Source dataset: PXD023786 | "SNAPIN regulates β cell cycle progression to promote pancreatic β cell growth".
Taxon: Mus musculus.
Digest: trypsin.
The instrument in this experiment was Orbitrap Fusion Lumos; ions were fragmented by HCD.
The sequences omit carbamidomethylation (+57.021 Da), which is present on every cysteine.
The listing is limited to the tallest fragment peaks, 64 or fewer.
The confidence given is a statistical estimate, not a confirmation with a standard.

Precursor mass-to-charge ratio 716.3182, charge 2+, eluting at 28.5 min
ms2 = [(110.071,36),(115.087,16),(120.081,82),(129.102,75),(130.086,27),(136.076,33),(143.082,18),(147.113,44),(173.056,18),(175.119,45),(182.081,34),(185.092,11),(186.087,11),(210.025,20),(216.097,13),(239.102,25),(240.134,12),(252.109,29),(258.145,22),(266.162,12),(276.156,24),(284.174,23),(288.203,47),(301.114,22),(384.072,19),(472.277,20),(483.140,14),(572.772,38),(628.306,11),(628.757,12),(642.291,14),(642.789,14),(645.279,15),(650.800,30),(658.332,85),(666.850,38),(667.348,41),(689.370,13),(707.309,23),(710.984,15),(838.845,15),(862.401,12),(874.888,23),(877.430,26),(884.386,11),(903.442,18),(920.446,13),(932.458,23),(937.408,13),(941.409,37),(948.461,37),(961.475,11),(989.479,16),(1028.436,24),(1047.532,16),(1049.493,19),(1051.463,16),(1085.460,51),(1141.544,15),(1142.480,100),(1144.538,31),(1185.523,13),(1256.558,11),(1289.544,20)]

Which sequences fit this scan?
AAFGGSGGRGSSSGGGY
Match confidence: confident, 99%
Also possible: n/a

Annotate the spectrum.
1142.48 is y14, 120.08 is imm. F, 1085.46 is y13, 941.41 is y11, 182.08 is y1, 136.08 is imm. Y, 239.10 is y2, 1028.44 is y12, 707.31 is parent-H2O(2+), 1289.54 is y15, 143.08 is b2, 115.09 is a2, 645.28 is y15(2+), 884.39 is y10